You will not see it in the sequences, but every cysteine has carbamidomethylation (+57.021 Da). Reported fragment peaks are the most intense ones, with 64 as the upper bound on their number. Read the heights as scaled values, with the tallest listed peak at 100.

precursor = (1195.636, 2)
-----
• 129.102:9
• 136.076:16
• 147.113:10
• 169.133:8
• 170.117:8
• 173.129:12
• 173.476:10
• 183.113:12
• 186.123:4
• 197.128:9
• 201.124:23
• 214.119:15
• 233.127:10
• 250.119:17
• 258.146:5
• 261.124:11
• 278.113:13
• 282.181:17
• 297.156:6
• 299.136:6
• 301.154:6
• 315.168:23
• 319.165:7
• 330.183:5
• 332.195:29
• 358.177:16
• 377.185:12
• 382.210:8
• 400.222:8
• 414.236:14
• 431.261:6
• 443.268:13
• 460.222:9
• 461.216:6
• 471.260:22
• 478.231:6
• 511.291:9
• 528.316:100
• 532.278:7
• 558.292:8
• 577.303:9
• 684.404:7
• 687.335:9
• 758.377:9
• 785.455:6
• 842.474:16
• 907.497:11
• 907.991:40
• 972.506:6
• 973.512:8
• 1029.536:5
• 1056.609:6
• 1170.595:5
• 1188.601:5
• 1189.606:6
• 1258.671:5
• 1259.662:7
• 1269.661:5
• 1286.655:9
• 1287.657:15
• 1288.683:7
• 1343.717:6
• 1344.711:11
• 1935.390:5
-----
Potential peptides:
1) VTVNYPPYISEAK[hydroxyisobutyryl]GTGVPVGQK, very likely
Elemental formula: C109H172N26O34
Theoretical neutral mass: 2389.2529 Da
Explained intensity: 69%
Organism: Mus musculus
Order taken from the database: V1-T2, V3-N4, P6-I9, S10-A12, G16-V17, G20-Q21
Peak assignments: 129.102 -> y1-H2O, 136.076 -> imm. Y, 147.113 -> y1, 169.133 -> int. VP-CO, 173.129 -> a2, 183.113 -> b2-H2O, 186.123 -> int. VN-CO, 197.128 -> int. VP, 201.124 -> b2, 214.119 -> int. VN, 233.127 -> int. YP-CO, 250.119 -> int. NY-CO, 258.146 -> y2-NH3, 261.124 -> int. YP, 278.113 -> int. NY, 282.181 -> b3-H2O, 315.168 -> y3-NH3, 332.195 -> y3, 358.177 -> int. YPP, 377.185 -> int. VNY, 382.210 -> int. PVGQ, 414.236 -> b4, 431.261 -> y4, 471.260 -> int. PPYI, 478.231 -> int. TVNY, 511.291 -> y5-NH3, 528.316 -> y5, 558.292 -> int. PPYIS, 577.303 -> b5, 684.404 -> y7, 687.335 -> int. PPYISE, 785.455 -> y8, 842.474 -> y9, 907.497 -> y17++, 1029.536 -> b9-H2O, 1056.609 -> y10, 1343.717 -> y13

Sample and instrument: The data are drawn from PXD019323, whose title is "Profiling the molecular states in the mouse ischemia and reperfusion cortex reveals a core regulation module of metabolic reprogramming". The sample was prepared from Mus musculus. Digestion enzyme: trypsin. MS2 spectra: HCD, acquired on Q Exactive Plus.